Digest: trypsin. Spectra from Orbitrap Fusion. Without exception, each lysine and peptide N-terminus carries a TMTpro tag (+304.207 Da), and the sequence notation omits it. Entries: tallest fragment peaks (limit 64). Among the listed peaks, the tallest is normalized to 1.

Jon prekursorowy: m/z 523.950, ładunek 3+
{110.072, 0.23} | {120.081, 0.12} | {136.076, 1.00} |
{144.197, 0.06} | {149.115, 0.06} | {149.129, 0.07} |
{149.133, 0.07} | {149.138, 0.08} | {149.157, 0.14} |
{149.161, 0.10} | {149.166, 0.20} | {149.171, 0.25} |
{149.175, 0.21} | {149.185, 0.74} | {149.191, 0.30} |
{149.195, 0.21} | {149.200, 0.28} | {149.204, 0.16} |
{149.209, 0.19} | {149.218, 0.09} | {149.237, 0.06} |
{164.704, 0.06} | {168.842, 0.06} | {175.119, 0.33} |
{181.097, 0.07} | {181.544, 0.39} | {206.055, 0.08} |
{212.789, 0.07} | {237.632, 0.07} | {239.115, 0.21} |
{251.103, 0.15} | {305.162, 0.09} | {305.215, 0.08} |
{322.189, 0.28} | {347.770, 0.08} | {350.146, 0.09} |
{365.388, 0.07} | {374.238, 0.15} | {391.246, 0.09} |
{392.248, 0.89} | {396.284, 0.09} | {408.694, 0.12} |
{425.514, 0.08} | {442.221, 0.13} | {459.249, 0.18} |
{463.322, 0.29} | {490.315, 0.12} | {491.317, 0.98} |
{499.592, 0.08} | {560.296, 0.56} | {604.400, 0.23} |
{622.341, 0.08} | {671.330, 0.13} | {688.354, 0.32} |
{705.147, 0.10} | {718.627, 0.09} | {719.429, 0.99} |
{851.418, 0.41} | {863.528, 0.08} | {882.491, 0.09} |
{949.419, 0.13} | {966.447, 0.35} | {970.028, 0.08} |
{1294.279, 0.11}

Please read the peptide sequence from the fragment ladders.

The neutral mass is 1568.828 Da for the 3+ precursor at m/z 523.950.

Reading from the C-terminal end, the y series starts at water plus a proton (19.018):
y1 175.119: +156.101 = R
y2 322.189: +147.070 = F
y3 459.249: +137.060 = H
y4 560.296: +101.047 = T
y5 688.354: +128.058 = Q
y6 851.418: +163.064 = Y
y7 966.447: +115.029 = D
From the end of the y ladder to the whole peptide (MH+): 603.39 = possibly L/I + W, after taking off the terminal +304.21

b ions in order from the N-terminus, measured from a proton (1.007):
b1 392.248: +391.241 = S with the terminal +304.21
b2 491.317: +99.069 = V
b3 604.400: +113.083 = L/I
b4 719.429: +115.029 = D
b5 882.491: +163.062 = Y

SVIDYQTHFR matches; calculated mass 1568.827 Da. Caveat: nothing in these steps tells L from I.

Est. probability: 99%
Peak annotations: immonium Y = 136.076; b4+ = 719.429; b2+ = 491.317; b1+ = 392.248; y4+ = 560.296; y6+ = 851.418; y7+ = 966.447; y1+ = 175.119; y5+ = 688.354; a2+ = 463.322; y2+ = 322.189; immonium H = 110.072; b3+ = 604.400; TH internal = 239.115; y3+ = 459.249; y3-NH3+ = 442.221; y7-NH3+ = 949.419; y5-NH3+ = 671.330; immonium F = 120.081; b5+ = 882.491; y2-NH3+ = 305.162; whole tag = 305.215